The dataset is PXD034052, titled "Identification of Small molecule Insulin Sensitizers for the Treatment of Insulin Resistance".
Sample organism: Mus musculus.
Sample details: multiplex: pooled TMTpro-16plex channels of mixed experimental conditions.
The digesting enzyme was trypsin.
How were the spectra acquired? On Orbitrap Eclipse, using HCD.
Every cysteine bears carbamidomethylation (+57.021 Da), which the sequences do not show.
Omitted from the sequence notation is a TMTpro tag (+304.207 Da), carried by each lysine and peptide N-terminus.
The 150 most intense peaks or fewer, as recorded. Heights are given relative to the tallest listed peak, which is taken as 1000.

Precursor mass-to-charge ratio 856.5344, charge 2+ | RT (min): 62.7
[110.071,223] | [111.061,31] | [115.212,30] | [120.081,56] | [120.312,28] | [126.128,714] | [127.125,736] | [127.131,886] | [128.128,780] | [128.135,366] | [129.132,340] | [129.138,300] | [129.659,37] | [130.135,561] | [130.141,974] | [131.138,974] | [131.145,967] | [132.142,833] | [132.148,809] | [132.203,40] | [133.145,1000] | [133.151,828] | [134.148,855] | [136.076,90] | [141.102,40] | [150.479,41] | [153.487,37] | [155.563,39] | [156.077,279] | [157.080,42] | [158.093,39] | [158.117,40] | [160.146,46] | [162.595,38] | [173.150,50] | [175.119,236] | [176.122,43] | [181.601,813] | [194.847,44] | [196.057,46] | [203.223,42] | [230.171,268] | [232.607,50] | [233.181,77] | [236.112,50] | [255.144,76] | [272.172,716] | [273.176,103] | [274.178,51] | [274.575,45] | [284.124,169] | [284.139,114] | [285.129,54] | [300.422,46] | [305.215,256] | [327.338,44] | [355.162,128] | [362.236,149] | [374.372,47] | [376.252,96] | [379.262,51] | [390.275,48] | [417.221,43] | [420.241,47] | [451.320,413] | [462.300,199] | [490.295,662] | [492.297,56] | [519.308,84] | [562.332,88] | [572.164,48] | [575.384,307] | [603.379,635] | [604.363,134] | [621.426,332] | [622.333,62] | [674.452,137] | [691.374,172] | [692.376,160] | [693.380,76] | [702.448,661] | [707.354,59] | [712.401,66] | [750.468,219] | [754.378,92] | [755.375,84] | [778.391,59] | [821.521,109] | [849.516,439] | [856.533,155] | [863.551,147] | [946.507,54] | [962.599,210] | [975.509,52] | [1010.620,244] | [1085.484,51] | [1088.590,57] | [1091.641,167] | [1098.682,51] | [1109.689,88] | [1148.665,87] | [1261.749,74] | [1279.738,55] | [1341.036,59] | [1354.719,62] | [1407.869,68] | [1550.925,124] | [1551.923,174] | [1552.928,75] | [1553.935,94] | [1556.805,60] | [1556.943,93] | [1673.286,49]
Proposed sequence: GQLVFLEGLK (confidence 0.99)
Precursor mass error: +0.8 ppm; Cleavages seen: 9 of 9; Species: Mus musculus
Peak identities: 133.15 tag reporter | 130.14 tag reporter | 131.14 tag reporter | 131.15 tag reporter | 127.13 tag reporter | 134.15 tag reporter | 132.14 tag reporter | 133.15 tag reporter | 132.15 tag reporter | 128.13 tag reporter | 127.13 tag reporter | 126.13 tag reporter | 490.30 b_2 | 702.45 b_4 | 603.38 b_3 | 130.14 tag reporter | 849.52 b_5 | 451.32 y_1 | 128.14 tag reporter | 129.13 tag reporter | 621.43 y_3 | 575.38 a_3 | 129.14 tag reporter | 305.22 tag ion | 1010.62 y_6 | 750.47 y_4 | 962.60 b_6 | 462.30 a_2 | 1091.64 b_7 | 856.53 parent^2+ | 362.24 b_1 | 863.55 y_5 | 674.45 a_4 | 821.52 a_5 | 1109.69 y_7 | 1148.67 b_8 | 1261.75 b_9 | 120.08 F immonium